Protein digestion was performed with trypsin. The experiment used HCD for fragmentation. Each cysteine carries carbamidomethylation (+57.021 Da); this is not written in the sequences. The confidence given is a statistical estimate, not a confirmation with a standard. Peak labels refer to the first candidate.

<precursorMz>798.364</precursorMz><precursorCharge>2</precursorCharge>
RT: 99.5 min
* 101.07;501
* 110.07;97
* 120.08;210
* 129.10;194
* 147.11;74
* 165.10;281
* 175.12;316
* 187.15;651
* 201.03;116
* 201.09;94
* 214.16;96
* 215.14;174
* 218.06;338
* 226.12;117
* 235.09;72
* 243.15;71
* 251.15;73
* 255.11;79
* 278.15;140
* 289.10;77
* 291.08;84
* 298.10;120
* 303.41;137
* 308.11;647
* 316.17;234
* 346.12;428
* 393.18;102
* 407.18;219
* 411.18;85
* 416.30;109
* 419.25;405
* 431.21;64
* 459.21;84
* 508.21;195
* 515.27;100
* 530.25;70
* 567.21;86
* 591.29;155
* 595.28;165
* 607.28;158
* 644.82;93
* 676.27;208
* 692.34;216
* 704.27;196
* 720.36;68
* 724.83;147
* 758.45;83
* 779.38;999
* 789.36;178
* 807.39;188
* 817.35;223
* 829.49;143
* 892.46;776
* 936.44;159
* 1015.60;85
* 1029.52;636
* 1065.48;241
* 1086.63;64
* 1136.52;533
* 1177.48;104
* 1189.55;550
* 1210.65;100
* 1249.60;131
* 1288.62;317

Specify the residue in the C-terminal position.
Arginine, written R.

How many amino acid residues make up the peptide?
Its length is 13 residues.

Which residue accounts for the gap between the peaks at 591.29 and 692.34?
Peak-to-peak difference 101.05; matches threonine (T), residue mass 101.05.

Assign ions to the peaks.
175.12 -> y1; 419.25 -> y3; 591.29 -> y5; 692.34 -> y6; 779.38 -> y7; 892.46 -> y8; 1029.52 -> y9; 515.27 -> y9 2+; 1189.55 -> y10; 595.28 -> y10 2+; 1288.62 -> y11; 644.82 -> y11 2+; 724.83 -> y12 2+; 308.11 -> b2; 407.18 -> b3; 567.21 -> b4; 704.27 -> b5; 817.35 -> b6; 1177.48 -> b10; 676.27 -> a5; 789.36 -> precursor-H2O 2+; 251.15 -> internal-HL; 298.10 -> internal-CH; 411.18 -> internal-CHL; 110.07 -> imm H; 120.08 -> imm F

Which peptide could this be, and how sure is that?
* FCVCHLSTGDMLR, 99%
Probably co-isolated: TIAELNKPGAPAPTLKENAGEASVANLDKLR (4+), giving 215.14 -> b2; 416.30 -> y3; 758.45 -> y6; 829.49 -> y7; 1015.60 -> y9; 1086.63 -> y10